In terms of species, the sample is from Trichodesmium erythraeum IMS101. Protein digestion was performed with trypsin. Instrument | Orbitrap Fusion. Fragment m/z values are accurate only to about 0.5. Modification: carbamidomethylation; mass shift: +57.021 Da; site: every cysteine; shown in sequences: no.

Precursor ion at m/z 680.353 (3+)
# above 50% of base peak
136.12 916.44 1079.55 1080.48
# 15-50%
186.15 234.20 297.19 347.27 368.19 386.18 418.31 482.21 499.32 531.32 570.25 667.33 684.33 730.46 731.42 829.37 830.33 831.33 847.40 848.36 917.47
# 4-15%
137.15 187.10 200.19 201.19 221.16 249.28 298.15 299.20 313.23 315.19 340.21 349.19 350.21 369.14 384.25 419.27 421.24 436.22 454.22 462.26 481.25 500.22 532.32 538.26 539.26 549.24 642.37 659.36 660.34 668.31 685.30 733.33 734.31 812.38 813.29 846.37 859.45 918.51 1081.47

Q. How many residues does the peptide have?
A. 19 residues long.

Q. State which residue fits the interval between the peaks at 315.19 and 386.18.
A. The spacing of 70.99 matches alanine (A), whose residue mass is 71.04.

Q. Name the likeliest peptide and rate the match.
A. EANALGQYIYGEAQLAISK, probability 0.99

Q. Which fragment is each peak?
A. Imm-Y 136.12, b2+ 201.19, y2+ 234.20, b3-H2O+ 297.19, b3+ 315.19, y3+ 347.27, b4-H2O+ 368.19, b4+ 386.18, y4+ 418.31, y4+ 13C 419.27, b5-NH3+ 482.21, b5+ 499.32, b5+ 13C 500.22, y5+ 531.32, b6-H2O+ 538.26, y6-NH3+ 642.37, y6+ 659.36, b7-NH3+ 667.33, b7-NH3+ 13C 668.31, b7+ 684.33, b7+ 13C 685.30, y7+ 730.46, y7+ 13C 731.42, b8-H2O+ 829.37, b8+ 847.40, b8+ 13C 848.36, y8+ 859.45, y9+ 916.44, y9+ 13C 917.47, y10+ 1079.55

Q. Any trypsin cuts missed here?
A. None present.

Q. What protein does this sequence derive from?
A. Uncharacterized protein (Tery_4593, Q10W05), residues 346 to 364.